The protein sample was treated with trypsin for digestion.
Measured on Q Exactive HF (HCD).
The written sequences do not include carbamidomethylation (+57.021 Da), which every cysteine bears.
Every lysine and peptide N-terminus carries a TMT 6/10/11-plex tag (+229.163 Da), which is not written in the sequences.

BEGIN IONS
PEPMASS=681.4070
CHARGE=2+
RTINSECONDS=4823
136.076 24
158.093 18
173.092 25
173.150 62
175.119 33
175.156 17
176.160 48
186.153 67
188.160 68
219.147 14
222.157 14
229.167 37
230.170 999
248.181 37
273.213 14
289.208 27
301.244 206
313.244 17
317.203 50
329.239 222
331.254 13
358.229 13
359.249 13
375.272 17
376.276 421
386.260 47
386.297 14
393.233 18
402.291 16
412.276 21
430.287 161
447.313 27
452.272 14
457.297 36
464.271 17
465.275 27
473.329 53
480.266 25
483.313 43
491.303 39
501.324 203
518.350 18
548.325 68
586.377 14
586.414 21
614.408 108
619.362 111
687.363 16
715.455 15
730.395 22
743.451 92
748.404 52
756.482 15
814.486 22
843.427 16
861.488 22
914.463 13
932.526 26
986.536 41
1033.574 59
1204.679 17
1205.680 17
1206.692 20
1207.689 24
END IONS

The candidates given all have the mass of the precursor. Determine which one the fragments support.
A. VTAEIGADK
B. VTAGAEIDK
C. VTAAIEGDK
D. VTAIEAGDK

Option D. The b and y ions that match come to 11 for A, 9 for B, 11 for C and 15 for D.

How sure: 0.99
Peaks accounted for: 376.28 y1 +K | 491.30 y2 +D | 548.33 y3 +G | 619.36 y4 +A | 748.40 y5 +E | 861.49 y6 +I | 932.53 y7 +A | 1033.57 y8 +T | 329.24 b1 +V | 430.29 b2 +T | 501.32 b3 +A | 614.41 b4 +I | 743.45 b5 +E | 814.49 b6 +A | 986.54 b8 +GD | 359.25 y1-NH3 | 730.40 y5-H2O | 412.28 b2-H2O | 483.31 b3-H2O | 301.24 a1 | 402.29 a2 | 473.33 a3 | 586.41 a4 | 715.46 a5 | 173.09 int. TA | 230.17 intact tag